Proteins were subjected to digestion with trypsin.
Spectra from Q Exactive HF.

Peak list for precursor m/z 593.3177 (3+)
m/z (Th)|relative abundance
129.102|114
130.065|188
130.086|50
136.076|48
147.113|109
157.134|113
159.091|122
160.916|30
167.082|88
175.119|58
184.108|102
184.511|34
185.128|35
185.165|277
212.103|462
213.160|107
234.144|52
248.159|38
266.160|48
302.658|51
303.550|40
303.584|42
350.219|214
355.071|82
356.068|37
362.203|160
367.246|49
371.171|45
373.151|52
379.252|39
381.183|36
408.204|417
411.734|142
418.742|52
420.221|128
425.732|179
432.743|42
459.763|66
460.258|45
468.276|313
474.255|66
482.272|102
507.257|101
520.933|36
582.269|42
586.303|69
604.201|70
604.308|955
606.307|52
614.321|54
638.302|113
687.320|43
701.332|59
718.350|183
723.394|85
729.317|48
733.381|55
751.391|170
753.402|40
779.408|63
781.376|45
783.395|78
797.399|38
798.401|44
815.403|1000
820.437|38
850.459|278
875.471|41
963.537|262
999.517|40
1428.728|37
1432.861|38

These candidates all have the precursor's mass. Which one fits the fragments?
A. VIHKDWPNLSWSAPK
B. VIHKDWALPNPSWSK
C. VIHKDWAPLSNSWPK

B - VIHKDWALPNPSWSK.

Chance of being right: 99%
Peak identities: 129.102: y1-H2O, 130.086: y1-NH3, 147.113: y1, 157.134: int AL-CO, 159.091: immonium W, 184.108: int PN-CO, 185.128: int AL, 185.165: a2, 212.103: int PN, 213.160: b2, 234.144: y2, 266.160: int HK, 302.658: y5²⁺, 350.219: b3, 371.171: int PSW, 373.151: int DWA, 408.204: y7²⁺, 420.221: y3, 425.732: b7²⁺, 482.272: b8²⁺, 507.257: y4, 582.269: int PNPSW, 586.303: y5-H2O, 604.308: y5, 701.332: y6-NH3, 718.350: y6, 779.408: b6, 783.395: y13²⁺, 797.399: y7-H2O, 815.403: y7, 850.459: b7, 963.537: b8, 999.517: y9, 1428.728: y12